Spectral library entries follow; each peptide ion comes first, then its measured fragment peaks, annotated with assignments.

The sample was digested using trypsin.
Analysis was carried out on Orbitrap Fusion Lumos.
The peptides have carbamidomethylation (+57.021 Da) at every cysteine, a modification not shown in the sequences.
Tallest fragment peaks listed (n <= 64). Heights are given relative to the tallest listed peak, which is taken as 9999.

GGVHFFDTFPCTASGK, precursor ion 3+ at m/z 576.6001
<p m="720.333" h="9999"/> = y7
<p m="861.386" h="2023"/> = b8
<p m="623.281" h="1991"/> = y6
<p m="843.378" h="1561"/> = b8-H2O
<p m="463.250" h="1528"/> = y5
<p m="760.338" h="1450"/> = b7
<p m="857.342" h="1260"/>
<p m="939.408" h="1166"/>
<p m="498.244" h="1094"/> = b5
<p m="351.174" h="1078"/> = b4
<p m="355.070" h="1059"/>
<p m="147.113" h="892"/> = y1
<p m="175.119" h="693"/>
<p m="894.563" h="648"/>
<p m="470.253" h="582"/> = a5
<p m="219.113" h="569"/>
<p m="645.310" h="553"/> = b6
<p m="258.091" h="551"/> = internal-PC
<p m="291.166" h="541"/> = y3
<p m="201.123" h="535"/>
<p m="833.394" h="534"/> = a8
<p m="362.203" h="519"/> = y4
<p m="185.165" h="509"/>
<p m="299.061" h="501"/>
<p m="267.114" h="494"/>
<p m="988.391" h="494"/>
<p m="817.390" h="477"/>
<p m="558.299" h="467"/>
<p m="1038.566" h="452"/>
<p m="230.058" h="430"/>
<p m="227.175" h="428"/>
<p m="213.160" h="404"/>
<p m="542.261" h="388"/>
<p m="480.250" h="388"/>
<p m="803.394" h="384"/>
<p m="333.187" h="384"/>
<p m="781.291" h="384"/>
<p m="430.174" h="381"/> = internal-PCTA
<p m="312.155" h="369"/>
<p m="258.054" h="367"/>
<p m="183.149" h="365"/>
<p m="631.321" h="351"/>
<p m="895.578" h="348"/>
<p m="411.224" h="338"/>
<p m="1008.473" h="338"/>
<p m="786.319" h="332"/>
<p m="302.097" h="332"/>
<p m="199.181" h="331"/>
<p m="935.571" h="328"/>
<p m="714.318" h="328"/>
<p m="780.299" h="323"/>
<p m="482.229" h="323"/>
<p m="285.011" h="319"/>
<p m="738.389" h="309"/>
<p m="323.182" h="309"/> = a4
<p m="617.317" h="303"/> = a6
<p m="223.107" h="299"/>
<p m="515.273" h="295"/>
<p m="317.174" h="289"/>
<p m="805.381" h="283"/>
<p m="646.302" h="281"/>
<p m="204.134" h="277"/> = y2
<p m="742.335" h="276"/> = b7-H2O
<p m="702.336" h="270"/>
Confidence: almost certain